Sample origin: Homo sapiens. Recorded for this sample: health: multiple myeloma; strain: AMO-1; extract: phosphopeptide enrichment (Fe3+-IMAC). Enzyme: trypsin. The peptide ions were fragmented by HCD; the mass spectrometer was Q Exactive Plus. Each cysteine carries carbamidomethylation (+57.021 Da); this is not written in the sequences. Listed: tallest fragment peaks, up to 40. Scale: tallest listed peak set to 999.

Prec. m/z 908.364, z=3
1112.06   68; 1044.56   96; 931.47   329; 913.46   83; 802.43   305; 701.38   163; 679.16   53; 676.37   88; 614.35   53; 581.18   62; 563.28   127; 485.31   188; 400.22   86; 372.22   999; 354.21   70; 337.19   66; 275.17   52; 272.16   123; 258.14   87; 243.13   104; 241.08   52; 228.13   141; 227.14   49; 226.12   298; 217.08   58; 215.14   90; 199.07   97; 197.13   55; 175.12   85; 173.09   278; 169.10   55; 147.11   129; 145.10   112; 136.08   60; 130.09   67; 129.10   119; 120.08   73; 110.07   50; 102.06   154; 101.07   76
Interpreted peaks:
372.22 y3
931.47 y8
802.43 y7
226.12 internal PQ
173.09 b2
485.31 y4
701.38 y6
102.06 imm. E
228.13 internal VQ
147.11 y1
563.28 b5
272.16 b3
129.10 y1-H2O
145.10 a2
243.13 internal IE
199.07 internal SE-H2O
1044.56 y9
215.14 internal IE-CO
676.37 b6
258.14 y2-NH3
400.22 b4
913.46 y8-H2O
101.07 imm. Q
354.21 y3-H2O
130.09 y1-NH3
136.08 imm. Y
217.08 internal SE
614.35 y5
275.17 y2
Call: TAVQYIES[Phospho]S[Phospho]DS[Phospho]EEIETSELPQK
Estimated confidence: very likely
Chemical formula: C105H170N25O53P3
Calculated mass: 2722.0589 Da
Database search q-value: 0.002
Protein: Helicase-like transcription factor (HLTF, Q14527)
Protein's organism: Homo sapiens
Order taken from the database: T1-A2, E7-E13